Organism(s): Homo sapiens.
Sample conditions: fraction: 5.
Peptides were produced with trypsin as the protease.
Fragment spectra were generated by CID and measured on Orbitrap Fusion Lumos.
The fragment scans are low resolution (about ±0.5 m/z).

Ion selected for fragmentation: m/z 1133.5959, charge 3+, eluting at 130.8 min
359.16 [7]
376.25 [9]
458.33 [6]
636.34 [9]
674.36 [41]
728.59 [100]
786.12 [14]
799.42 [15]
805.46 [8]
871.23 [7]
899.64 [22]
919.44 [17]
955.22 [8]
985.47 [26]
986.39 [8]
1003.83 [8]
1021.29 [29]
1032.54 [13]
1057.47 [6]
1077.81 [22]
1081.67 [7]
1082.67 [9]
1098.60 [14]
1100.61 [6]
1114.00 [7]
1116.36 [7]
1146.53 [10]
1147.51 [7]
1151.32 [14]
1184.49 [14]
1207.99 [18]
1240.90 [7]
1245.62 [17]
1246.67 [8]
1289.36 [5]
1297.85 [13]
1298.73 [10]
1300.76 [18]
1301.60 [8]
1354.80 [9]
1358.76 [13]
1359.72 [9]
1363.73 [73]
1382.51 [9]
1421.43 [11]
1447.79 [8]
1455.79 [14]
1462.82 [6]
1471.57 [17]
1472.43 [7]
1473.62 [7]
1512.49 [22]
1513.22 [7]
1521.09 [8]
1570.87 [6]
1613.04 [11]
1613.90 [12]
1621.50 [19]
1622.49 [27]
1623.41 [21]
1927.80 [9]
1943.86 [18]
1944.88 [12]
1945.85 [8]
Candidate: [TMT6plex]-EVTDMNLNVINEGGIDK[TMT6plex]LGEYMEK[TMT6plex] - 99%
Molecular formula: C139[13C]12H247N32[15N]3O48S2
Theoretical neutral mass: 3397.7718 Da
Precursor error: -1.7 ppm
Cleavages seen: 19 of 23
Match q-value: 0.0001
Source protein: Protein Niban 2 (NIBAN2, Q96TA1)
Location: 368-391
Species: Homo sapiens
Residues the ladder does not order: T3-D4, N11-E12, G14-I15, G19-E20
Annotation:
359.16 [7] b_1
376.25 [9] y_1
458.33 [6] b_2
636.34 [9] y_3
674.36 [41] b_4
728.59 [100] y_8^2+
786.12 [14] y_9^2+
799.42 [15] y_4
805.46 [8] b_5
871.23 [7] y_11^2+
899.64 [22] y_12^2+
919.44 [17] b_6
955.22 [8] y_13-18^2+
985.47 [26] y_6
986.39 [8] y_6 M+1
1003.83 [8] n/a
1021.29 [29] y_14^2+
1032.54 [13] b_7
1057.47 [6] n/a
1077.81 [22] y_15^2+
1081.67 [7] y_7-17
1082.67 [9] n/a
1098.60 [14] y_7
1100.61 [6] n/a
1114.00 [7] n/a
1116.36 [7] n/a
1146.53 [10] b_8
1147.51 [7] b_8 M+1
1151.32 [14] b_17^2+
1184.49 [14] y_17^2+
1207.99 [18] b_18^2+
1240.90 [7] y_18^2+
1245.62 [17] b_9
1246.67 [8] b_9 M+1
1289.36 [5] n/a
1297.85 [13] y_19^2+
1298.73 [10] n/a
1300.76 [18] b_20^2+
1301.60 [8] n/a
1354.80 [9] n/a
1358.76 [13] b_10
1359.72 [9] b_10 M+1
1363.73 [73] n/a
1382.51 [9] b_21^2+
1421.43 [11] n/a
1447.79 [8] b_22^2+
1455.79 [14] y_8
1462.82 [6] n/a
1471.57 [17] y_22^2+
1472.43 [7] n/a
1473.62 [7] n/a
1512.49 [22] b_23^2+
1513.22 [7] n/a
1521.09 [8] y_23^2+
1570.87 [6] y_9
1613.04 [11] n/a
1613.90 [12] n/a
1621.50 [19] n/a
1622.49 [27] n/a
1623.41 [21] n/a
1927.80 [9] n/a
1943.86 [18] b_16
1944.88 [12] b_16 M+1
1945.85 [8] n/a